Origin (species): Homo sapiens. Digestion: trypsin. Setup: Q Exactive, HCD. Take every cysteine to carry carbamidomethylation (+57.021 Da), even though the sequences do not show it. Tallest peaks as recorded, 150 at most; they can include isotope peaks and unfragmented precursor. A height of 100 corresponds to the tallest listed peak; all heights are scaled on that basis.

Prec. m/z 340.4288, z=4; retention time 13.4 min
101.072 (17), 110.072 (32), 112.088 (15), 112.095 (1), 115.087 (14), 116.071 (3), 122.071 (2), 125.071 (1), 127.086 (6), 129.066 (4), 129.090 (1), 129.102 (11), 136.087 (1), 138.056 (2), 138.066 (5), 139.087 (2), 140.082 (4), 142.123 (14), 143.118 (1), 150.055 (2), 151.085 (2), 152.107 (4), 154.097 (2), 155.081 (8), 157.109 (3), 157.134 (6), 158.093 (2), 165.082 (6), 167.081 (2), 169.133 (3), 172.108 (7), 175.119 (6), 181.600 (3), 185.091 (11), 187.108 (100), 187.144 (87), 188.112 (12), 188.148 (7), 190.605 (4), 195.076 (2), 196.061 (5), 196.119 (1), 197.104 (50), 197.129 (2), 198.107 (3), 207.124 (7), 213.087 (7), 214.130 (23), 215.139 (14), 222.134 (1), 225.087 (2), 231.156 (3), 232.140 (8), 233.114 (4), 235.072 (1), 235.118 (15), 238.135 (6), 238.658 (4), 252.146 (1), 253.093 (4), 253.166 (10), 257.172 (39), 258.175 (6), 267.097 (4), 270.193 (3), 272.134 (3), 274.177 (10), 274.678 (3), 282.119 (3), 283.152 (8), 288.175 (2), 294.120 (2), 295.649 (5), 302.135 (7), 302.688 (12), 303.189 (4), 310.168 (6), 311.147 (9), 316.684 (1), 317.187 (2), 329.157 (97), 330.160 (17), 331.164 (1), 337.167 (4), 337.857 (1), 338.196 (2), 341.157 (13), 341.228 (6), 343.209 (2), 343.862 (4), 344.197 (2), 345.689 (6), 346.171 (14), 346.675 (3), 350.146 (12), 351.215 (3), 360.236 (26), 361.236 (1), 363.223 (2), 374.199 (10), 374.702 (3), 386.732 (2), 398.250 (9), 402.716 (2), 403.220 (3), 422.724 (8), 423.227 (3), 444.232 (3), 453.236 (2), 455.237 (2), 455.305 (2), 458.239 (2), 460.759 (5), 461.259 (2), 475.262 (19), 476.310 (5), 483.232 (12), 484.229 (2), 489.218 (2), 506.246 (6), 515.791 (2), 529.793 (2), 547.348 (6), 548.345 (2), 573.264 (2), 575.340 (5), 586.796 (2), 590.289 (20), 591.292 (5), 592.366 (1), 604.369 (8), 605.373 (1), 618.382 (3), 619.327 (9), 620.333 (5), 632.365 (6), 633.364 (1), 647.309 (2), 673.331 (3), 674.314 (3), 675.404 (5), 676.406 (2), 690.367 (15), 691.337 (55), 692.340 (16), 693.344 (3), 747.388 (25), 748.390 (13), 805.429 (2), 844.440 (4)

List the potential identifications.
GRDPGALRPHDPA
How sure: 0.99

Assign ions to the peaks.
ion	m/z
imm. H	110.072
imm. R-17	112.088
b3^2	165.082
y2	187.108
y2 M+1	188.112
b2-18	196.119
b2-17	197.104
b2-17 M+1	198.107
b2	214.130
b5-18^2	233.114
y3	302.135
b3-18	311.147
b3	329.157
b3 M+1	330.160
b3 M+2	331.164
int(ALR)	341.228
int(PHD)	350.146
int(GALR)	398.250
y7^2	403.220
a5	455.237
y9-18^2	458.239
b9^2	460.759
b9^2 M+1	461.259
b5	483.232
int(RPHD)	506.246
b11^2	586.796
y7	805.429